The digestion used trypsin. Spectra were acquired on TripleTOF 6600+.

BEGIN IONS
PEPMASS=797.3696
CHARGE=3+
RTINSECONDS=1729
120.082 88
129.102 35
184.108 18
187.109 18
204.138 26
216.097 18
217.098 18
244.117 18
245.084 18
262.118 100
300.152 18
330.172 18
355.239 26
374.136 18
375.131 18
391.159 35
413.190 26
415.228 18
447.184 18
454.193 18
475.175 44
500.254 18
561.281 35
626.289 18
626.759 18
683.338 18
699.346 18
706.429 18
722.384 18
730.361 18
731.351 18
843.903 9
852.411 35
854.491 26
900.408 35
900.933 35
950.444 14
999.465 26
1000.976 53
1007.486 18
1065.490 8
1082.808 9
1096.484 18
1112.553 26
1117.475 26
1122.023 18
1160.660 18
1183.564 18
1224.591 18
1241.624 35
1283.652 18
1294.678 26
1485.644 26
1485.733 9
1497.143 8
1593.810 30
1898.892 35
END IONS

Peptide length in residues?
It has 20 residues.

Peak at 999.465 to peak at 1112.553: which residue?
The step is 113.088; leucine or isoleucine (L/I) has residue mass 113.084 and matches it.

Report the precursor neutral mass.
The calculation (m/z − 1.00728) × 3 returns 2389.087 Da.

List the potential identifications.
FNETVNSLDEELFQYHGYGK
Posterior probability: 0.99
Also possible: none

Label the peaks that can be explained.
262.118 -> b2, 120.082 -> imm(F), 475.175 -> b4-17, 129.102 -> y1-18, 391.159 -> b3, 561.281 -> y5, 852.411 -> y7, 900.408 -> y15(2+), 1898.892 -> y16, 1112.553 -> y9, 204.138 -> y2, 999.465 -> y8, 1485.644 -> y12, 187.109 -> y2-17, 374.136 -> b3-17, 1122.023 -> y19(2+), 1224.591 -> y10-17

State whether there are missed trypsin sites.
No, none.

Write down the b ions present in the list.
b2 and b3.